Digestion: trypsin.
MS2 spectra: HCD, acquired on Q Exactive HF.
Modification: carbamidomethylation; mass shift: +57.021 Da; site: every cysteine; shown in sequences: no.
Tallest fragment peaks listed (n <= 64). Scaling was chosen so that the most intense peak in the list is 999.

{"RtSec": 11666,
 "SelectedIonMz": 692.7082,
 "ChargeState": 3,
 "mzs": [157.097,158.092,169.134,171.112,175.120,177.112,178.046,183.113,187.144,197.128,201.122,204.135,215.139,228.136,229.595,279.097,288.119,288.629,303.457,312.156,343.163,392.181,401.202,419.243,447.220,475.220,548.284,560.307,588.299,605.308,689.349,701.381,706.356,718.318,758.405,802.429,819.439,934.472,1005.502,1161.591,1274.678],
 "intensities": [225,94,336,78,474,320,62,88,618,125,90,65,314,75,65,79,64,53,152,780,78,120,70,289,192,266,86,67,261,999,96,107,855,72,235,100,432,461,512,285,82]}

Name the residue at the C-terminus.
Arginine, i.e. R.

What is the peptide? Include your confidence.
- ITPVDYLLGVADLTGELMR	99%

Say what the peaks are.
y1 175.120 | y3 419.243 | y4 548.284 | y5 605.308 | y6 706.356 | y7 819.439 | y8 934.472 | y9 1005.502 | y11 1161.591 | y12 1274.678 | b2 215.139 | b6 689.349 | b7 802.429 | y1-NH3 158.092 | b2-H2O 197.128 | a2 187.144 | int GV 157.097 | int LG 171.112 | int GVA 228.136 | int DY 279.097 | int TGE 288.119 | int PVD 312.156 | int GVAD 343.163 | int DYL 392.181 | int ADLT 401.202 | int PVDY 475.220 | int PVDYL 588.299 | int PVDYLL 701.381

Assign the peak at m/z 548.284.
The signal at m/z 548.284 corresponds to y4, namely the last 4 residues (ELMR), charge 1+.